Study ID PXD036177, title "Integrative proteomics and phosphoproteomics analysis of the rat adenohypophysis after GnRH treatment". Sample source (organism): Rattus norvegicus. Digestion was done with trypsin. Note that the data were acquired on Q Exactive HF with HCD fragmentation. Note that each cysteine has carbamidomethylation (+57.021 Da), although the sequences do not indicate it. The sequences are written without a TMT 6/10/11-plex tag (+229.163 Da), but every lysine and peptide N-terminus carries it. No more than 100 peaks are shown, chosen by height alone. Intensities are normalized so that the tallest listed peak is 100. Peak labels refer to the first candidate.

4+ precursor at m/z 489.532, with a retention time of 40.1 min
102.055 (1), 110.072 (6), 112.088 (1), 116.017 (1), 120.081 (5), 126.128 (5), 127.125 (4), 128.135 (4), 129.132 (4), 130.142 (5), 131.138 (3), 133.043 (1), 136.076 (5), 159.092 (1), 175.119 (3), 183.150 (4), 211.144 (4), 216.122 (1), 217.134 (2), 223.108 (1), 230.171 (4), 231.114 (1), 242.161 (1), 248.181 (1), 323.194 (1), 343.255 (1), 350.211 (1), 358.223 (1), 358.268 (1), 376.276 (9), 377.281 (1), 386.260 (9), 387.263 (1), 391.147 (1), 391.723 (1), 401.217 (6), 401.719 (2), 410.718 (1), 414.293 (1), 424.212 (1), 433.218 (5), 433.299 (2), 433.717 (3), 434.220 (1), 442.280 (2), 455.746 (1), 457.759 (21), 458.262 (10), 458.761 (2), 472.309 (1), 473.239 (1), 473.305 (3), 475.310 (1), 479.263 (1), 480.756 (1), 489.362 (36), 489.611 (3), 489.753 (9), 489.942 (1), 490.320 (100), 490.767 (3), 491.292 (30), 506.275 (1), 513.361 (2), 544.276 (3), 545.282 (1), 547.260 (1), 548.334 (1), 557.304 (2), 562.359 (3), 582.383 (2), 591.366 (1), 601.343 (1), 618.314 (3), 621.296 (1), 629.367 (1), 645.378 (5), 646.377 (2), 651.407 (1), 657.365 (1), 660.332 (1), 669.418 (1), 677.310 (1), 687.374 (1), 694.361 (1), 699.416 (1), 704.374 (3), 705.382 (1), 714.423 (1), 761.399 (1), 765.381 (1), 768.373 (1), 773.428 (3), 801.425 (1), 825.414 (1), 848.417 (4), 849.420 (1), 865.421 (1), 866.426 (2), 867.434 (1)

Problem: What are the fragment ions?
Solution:
- y1, 376.276
- y2, 433.299
- y3, 548.334
- y4, 645.378
- y4++, 323.194
- y5++, 391.723
- y10++, 687.374
- b2, 386.260
- b4, 582.383
- b5, 669.418
- b5-H2O, 651.407
- a2, 358.268
- int LEVH, 479.263
- Imm-E, 102.055
- Imm-H, 110.072
- Imm-Y, 136.076
- tag ion, 230.171
- reporter, 126.128
- reporter, 127.125
- reporter, 128.135
- reporter, 129.132
- reporter, 130.142
- reporter, 131.138
- y1 iso1, 377.281
- b2 iso1, 387.263
- y4 iso1, 646.377

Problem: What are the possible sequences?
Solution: GVPVSYLEVHPN(+0.98)GK (0.98)

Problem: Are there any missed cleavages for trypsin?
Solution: No missed cleavages.

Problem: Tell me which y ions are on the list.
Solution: y1, y2, y3, y4, y5 and y10.

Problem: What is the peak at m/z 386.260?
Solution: The ion at m/z 386.260 is b2, corresponding to the first 2 residues (GV), charge 1+.